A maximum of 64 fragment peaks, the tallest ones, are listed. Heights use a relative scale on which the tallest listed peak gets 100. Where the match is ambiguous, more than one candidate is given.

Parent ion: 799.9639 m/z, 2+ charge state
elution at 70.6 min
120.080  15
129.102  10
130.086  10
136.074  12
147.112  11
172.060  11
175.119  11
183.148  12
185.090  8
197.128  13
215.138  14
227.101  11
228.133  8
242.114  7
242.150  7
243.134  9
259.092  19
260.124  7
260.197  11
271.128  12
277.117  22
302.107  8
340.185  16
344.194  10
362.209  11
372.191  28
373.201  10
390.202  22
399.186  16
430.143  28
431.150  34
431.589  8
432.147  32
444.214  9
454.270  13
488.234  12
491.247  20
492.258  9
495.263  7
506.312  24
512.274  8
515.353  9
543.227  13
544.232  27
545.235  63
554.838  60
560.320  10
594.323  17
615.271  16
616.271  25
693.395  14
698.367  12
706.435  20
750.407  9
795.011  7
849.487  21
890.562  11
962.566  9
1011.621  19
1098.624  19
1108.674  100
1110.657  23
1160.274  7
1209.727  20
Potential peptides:
1) (+27.99)-FTITPPTAQVVGVLK (60%)
2) FT(+27.99)ITPPTAQVVGVLK (25%)
The peaks do not settle the modification site.
Precursor neutral mass: 1597.913 Da
Peaks accounted for, assuming the first:
147.112 y(1) +K
260.197 y(2) +L
515.353 y(5) +VGV
1011.621 y(10)
506.312 y(10)++
1108.674 y(11) +P
554.838 y(11)++
1209.727 y(12) +T
277.117 b(2) +(+27.99)-FT
390.202 b(3) +I
491.247 b(4) +T
129.102 y(1)-H2O
130.086 y(1)-NH3
372.191 b(3)-H2O
362.209 a(3)
594.323 internal PPTAQV
120.080 immonium F

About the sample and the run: Enzyme: trypsin. Acquisition: HCD on Orbitrap Fusion Lumos.